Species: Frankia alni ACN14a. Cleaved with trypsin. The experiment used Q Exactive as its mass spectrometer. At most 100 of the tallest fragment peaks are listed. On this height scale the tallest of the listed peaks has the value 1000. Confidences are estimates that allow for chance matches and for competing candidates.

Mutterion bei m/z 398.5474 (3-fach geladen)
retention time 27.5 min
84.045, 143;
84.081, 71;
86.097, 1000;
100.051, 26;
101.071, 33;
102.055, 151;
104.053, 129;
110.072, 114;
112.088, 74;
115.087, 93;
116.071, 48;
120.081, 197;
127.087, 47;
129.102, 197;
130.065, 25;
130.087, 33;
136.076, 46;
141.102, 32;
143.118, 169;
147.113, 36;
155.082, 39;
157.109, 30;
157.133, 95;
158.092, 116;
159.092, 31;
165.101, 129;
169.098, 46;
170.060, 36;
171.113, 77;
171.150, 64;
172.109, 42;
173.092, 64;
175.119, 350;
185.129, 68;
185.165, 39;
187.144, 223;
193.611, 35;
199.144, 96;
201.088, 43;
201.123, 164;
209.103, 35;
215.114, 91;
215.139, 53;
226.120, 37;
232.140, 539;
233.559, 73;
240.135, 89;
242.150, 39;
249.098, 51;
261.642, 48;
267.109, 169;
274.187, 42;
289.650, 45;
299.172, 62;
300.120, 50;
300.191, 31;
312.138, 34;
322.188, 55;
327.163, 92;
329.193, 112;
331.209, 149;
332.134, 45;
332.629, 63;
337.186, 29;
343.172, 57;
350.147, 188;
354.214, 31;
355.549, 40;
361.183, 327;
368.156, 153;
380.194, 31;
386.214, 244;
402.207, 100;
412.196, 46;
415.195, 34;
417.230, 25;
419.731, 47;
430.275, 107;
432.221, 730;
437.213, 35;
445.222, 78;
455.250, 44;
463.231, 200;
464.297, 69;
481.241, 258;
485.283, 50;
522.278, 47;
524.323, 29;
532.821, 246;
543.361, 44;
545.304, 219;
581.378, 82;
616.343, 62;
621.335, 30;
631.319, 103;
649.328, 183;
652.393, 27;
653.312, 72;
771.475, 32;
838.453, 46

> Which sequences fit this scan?
EHTLPALAEGR, probability 0.99

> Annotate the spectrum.
y1 (175.119), y2 (232.140), y3 (361.183), y4 (432.221), y5 (545.304), y6 (616.343), b2 (267.109), b3 (368.156), b4 (481.241), b5++ (289.650), b6 (649.328), b8++ (417.230), y1-H2O (157.109), y1-NH3 (158.092), y2-NH3 (215.114), y3-H2O (343.172), y4-NH3 (415.195), b2-H2O (249.098), b3-H2O (350.147), b4-H2O (463.231), b6-H2O (631.319), a1 (102.055), a6 (621.335), internal PA-CO (141.102), internal AL-CO (157.133), internal PA (169.098), internal AE-CO (173.092), internal AL (185.129), internal TL-CO (187.144), internal AE (201.088), internal TL (215.139), imm. E-H2O (84.045), imm. L/I (86.097), imm. H (110.072), imm. R-NH3 (112.088)

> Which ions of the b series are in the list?
b2, b3, b4, b5, b6 and b8.

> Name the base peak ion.
m/z 86.097 is labelled imm. L/I, which refers to the immonium ion of leucine or isoleucine.